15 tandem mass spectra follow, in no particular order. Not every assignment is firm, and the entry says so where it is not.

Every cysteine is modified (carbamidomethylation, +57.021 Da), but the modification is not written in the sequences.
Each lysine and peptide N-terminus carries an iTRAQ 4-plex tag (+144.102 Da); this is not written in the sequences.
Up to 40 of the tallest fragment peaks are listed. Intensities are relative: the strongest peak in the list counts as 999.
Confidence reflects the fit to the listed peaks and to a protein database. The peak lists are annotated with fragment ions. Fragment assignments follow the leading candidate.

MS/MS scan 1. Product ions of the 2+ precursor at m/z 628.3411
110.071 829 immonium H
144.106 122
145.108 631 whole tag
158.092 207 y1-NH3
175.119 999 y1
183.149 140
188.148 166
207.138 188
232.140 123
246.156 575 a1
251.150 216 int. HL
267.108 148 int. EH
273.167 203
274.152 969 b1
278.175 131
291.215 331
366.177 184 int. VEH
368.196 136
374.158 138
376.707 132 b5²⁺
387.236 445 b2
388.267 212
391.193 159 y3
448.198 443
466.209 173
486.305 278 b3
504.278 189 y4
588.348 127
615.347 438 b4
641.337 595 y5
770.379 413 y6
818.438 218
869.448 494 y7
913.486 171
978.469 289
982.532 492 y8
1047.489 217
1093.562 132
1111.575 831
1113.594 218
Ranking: {"EIVEHLSER": "99%"}

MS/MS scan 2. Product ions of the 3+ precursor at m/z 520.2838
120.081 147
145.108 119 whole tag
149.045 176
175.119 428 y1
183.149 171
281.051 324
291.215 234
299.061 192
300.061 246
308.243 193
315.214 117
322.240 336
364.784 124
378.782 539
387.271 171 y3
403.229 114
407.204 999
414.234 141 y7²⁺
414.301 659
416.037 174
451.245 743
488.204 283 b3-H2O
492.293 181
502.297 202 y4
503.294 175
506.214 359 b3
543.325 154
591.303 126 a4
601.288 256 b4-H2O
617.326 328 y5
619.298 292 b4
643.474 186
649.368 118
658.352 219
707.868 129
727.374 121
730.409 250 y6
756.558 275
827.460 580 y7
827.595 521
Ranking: {"CNSLLPLDDIVR": "99%"}

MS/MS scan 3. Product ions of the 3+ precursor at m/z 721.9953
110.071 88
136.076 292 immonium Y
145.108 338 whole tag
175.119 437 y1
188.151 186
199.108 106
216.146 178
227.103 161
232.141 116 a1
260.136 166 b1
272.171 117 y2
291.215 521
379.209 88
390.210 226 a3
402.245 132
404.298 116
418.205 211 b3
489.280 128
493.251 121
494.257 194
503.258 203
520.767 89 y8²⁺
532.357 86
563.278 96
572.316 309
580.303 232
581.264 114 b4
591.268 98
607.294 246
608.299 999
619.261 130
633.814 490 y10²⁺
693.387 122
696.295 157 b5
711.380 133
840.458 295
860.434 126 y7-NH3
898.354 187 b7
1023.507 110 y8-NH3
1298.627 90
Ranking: {"DSAYDSDPEYSSFQRPR": "99%"}

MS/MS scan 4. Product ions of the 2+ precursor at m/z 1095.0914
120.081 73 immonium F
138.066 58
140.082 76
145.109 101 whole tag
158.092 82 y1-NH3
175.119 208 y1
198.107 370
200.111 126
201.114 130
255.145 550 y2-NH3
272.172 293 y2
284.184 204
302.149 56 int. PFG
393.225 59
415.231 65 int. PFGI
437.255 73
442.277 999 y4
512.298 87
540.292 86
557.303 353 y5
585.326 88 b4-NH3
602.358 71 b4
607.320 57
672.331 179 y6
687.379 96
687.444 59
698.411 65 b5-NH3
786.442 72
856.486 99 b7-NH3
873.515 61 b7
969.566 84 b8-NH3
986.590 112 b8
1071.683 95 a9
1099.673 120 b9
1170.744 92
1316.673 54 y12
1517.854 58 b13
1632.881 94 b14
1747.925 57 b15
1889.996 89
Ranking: {"RPFGISALIVGFDDDGIPR": "99%"}

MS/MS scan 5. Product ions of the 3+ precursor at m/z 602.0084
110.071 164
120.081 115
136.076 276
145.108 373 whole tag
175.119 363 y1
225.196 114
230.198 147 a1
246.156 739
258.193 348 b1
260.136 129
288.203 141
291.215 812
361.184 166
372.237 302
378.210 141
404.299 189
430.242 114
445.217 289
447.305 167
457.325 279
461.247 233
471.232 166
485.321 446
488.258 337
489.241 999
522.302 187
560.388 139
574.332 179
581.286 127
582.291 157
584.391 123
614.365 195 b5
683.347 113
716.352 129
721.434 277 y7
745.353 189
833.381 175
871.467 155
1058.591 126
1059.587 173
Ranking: {"LADVAAQAAQPPALAPR": "65%"}

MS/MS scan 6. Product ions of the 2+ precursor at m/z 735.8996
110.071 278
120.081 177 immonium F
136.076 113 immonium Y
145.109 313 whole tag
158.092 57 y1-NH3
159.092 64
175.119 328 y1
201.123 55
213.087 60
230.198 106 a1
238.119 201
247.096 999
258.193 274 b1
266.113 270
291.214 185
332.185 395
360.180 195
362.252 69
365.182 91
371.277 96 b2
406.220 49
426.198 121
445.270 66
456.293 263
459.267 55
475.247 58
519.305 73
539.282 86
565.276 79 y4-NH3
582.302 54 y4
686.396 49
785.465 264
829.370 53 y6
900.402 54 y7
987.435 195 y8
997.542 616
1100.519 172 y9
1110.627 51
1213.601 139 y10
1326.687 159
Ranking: {"LILSACSPYFR": "99%"}

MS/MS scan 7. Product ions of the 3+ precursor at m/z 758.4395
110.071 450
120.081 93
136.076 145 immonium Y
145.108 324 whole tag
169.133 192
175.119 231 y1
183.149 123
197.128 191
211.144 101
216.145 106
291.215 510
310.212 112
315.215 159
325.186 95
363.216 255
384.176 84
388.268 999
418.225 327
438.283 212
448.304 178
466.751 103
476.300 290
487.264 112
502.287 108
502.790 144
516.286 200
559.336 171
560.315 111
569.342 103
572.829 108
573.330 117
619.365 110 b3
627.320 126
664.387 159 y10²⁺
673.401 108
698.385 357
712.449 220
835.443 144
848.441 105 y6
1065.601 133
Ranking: {"SKDVVEPLLRPQWYVR": "90%"}

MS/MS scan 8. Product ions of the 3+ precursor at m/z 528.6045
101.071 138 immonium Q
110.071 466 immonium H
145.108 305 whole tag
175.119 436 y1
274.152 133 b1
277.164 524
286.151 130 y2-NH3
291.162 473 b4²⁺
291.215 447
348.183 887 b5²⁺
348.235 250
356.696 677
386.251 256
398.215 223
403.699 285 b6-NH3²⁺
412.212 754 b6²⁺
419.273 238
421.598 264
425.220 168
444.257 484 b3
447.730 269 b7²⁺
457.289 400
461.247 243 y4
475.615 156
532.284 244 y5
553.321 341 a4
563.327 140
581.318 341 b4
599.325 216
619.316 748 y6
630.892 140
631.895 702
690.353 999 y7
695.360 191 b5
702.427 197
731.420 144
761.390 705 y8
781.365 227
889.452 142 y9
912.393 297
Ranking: {"ELGHNQAASASAQR": "99%"}

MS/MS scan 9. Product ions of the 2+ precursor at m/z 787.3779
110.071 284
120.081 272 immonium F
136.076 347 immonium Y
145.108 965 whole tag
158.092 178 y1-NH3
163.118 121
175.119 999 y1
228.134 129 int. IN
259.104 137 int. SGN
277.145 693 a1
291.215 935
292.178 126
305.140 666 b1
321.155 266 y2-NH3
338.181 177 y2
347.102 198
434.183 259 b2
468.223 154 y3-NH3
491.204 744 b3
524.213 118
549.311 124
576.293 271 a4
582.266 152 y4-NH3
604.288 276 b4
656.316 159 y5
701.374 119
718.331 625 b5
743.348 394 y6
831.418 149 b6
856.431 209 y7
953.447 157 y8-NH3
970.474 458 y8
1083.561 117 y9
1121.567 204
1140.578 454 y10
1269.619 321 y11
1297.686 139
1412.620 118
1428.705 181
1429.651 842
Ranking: {"CEGINISGNFYR": "99%"}

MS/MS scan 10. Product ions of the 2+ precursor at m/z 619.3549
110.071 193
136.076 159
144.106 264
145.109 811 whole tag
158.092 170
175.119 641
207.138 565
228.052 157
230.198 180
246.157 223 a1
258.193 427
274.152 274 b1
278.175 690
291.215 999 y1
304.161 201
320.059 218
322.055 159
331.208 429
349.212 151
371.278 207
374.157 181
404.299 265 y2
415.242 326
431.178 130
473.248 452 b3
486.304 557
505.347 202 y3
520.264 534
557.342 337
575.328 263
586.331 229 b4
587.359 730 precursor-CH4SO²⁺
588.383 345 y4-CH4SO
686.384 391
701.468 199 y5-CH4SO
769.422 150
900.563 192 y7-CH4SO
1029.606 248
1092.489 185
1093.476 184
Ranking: {"EAQLM[Oxidation]TLK": "99%"}

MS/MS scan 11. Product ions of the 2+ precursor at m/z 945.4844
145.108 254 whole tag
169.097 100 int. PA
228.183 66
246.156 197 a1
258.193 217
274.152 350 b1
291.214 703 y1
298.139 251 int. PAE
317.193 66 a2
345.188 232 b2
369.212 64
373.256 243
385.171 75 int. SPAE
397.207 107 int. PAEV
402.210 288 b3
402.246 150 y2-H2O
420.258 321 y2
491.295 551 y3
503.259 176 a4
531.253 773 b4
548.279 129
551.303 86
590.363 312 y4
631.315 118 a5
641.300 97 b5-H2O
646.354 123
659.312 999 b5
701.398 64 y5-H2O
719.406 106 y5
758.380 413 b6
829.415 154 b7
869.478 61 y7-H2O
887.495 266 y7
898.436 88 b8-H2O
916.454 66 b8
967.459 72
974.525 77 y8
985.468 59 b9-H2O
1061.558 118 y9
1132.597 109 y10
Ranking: {"EAGEQVASSPAEVAEK": "99%"}

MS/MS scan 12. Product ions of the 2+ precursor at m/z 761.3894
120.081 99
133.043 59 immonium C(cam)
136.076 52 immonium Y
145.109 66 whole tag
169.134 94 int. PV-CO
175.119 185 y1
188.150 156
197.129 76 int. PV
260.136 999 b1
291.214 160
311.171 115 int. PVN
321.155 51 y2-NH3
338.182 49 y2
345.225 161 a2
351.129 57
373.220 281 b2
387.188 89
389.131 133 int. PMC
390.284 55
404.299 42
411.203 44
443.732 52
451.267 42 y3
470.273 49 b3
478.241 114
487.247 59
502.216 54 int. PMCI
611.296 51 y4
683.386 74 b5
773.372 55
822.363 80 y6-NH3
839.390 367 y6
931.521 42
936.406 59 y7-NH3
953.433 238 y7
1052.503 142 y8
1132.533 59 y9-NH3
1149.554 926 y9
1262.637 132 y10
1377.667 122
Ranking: {"DIPVNPMCIYR": "99%"}

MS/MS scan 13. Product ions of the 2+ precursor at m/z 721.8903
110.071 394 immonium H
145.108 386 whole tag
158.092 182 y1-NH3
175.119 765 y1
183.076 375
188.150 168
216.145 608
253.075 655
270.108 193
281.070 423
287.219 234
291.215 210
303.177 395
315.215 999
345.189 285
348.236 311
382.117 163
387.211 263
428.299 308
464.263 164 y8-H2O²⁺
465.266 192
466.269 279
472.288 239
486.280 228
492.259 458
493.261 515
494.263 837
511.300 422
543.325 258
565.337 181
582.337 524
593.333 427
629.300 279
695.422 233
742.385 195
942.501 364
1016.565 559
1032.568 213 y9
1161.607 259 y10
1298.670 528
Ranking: {"HESLTSLNLER": "90%"}

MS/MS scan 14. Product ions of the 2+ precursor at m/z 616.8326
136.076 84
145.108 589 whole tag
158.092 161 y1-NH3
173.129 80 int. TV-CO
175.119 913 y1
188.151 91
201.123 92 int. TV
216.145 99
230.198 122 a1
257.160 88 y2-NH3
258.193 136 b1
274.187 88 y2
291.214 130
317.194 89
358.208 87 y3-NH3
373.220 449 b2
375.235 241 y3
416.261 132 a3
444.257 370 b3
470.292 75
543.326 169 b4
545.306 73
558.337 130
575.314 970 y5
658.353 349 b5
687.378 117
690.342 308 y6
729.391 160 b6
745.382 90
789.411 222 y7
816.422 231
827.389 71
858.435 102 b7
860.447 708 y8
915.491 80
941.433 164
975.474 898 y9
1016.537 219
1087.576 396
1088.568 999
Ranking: {"IDAVDAETVR": "99%"}

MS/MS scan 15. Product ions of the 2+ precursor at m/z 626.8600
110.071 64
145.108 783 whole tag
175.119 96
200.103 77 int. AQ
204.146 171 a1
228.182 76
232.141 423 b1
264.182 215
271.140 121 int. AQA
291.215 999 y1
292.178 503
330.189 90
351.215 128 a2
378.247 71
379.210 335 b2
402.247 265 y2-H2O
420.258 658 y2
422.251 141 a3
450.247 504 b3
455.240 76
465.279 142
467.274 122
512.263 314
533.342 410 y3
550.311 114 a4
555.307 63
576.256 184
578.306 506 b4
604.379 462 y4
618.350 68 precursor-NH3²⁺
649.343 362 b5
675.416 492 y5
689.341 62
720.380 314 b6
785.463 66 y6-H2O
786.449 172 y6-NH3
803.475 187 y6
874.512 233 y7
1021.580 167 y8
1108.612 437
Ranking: {"SFAQAAIEK": "99%"}

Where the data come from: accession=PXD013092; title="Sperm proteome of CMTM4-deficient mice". The sample was taken from Mus musculus. The sample: material: sperm; itraq mix: Cmtm4 knockout and wild type. Cleavage enzyme: trypsin. The instrument in this experiment was Q Exactive.